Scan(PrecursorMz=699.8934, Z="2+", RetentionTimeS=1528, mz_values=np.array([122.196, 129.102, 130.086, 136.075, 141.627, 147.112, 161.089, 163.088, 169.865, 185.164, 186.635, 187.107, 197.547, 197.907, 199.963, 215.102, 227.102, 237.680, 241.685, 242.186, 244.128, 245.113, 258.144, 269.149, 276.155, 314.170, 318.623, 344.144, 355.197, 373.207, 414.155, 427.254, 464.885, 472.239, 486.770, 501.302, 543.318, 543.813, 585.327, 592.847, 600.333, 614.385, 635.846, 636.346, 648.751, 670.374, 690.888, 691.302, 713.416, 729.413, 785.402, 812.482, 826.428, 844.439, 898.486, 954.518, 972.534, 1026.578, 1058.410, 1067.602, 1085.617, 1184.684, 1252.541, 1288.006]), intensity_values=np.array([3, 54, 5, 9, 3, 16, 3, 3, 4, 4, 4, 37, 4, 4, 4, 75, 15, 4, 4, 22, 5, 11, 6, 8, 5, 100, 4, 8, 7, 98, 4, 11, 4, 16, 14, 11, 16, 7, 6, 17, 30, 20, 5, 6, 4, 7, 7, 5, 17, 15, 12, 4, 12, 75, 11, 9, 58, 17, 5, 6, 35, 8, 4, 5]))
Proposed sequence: DVVIKN[+0.9840]DLKPEK
Probability: 99%
Mods: deamidation on N6 | Molecular formula: C62H107N15O21 | Calculated monoisotopic mass: 1397.7766 Da | Error: -3.1 ppm | Explained intensity: 80% | Backbone bonds with an ion: 10 of 11 | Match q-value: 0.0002 | Source protein: TonB-dependent receptor, plug (Fjoh_0928, A5FLE9) | Protein positions: 503-514 | Precursor neutral mass: 1397.772 Da
Fragment assignments: 129.102 y1-H2O, 130.086 y1-NH3, 147.112 y1, 187.107 a2, 215.102 b2, 227.102 internal PE, 242.186 internal IK, 244.128 internal KN[+0.9840], 258.144 y2-H2O, 276.155 y2, 314.170 b3, 344.144 internal N[+0.9840]DL, 355.197 y3-H2O, 373.207 y3, 427.254 b4, 472.239 internal IKN[+0.9840]D, 486.770 y8++, 501.302 y4, 592.847 y10++, 614.385 y5, 670.374 b6, 690.888 p-H2O++, 729.413 y6, 785.402 b7, 826.428 y7-H2O, 844.439 y7, 898.486 b8, 954.518 y8-H2O, 972.534 y8, 1026.578 b9, 1067.602 y9-H2O, 1085.617 y9, 1184.684 y10

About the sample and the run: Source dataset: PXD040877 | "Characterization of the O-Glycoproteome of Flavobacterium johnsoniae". The specimen is from Flavobacterium johnsoniae UW101. Experimental condition: strain: UW101; extract: SDS-PAGE gel bands, trypsin digest. The enzyme used for digestion was trypsin. Mass spectrometer: Orbitrap Fusion Lumos.